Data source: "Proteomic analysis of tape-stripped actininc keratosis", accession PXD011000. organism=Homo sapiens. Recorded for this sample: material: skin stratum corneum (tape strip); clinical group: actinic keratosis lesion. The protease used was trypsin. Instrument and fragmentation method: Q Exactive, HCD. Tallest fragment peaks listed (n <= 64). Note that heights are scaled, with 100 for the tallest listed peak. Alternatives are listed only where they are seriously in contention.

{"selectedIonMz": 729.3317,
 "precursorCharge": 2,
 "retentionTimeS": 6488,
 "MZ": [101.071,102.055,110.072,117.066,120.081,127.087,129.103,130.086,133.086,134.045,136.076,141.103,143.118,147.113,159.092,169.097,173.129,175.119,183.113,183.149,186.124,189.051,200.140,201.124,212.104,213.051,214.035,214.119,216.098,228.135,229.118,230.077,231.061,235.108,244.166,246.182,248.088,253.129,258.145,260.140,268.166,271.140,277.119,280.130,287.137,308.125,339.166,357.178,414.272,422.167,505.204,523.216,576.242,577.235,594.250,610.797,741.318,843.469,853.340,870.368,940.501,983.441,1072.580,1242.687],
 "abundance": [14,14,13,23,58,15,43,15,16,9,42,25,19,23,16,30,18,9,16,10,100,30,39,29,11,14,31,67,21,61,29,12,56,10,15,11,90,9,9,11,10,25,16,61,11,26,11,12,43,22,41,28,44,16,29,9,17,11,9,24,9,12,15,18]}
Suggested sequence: (cam)-SYNTAFELNIND [0.70]
Assigned peaks:
  248.088 y2
  280.130 a2
  120.081 immonium F
  231.061 y2-NH3
  576.242 b5-H2O
  136.076 immonium Y
  505.204 b4-H2O
  594.250 b5
  523.216 b4
  308.125 b2
  870.368 b7
  117.066 a1
  422.167 b3
  741.318 b6
  102.055 immonium E
  357.178 ELN internal
  983.441 b8
  230.077 y2-H2O
  287.137 NTA internal
  339.166 ELN-H2O internal
  134.045 y1
  853.340 b7-NH3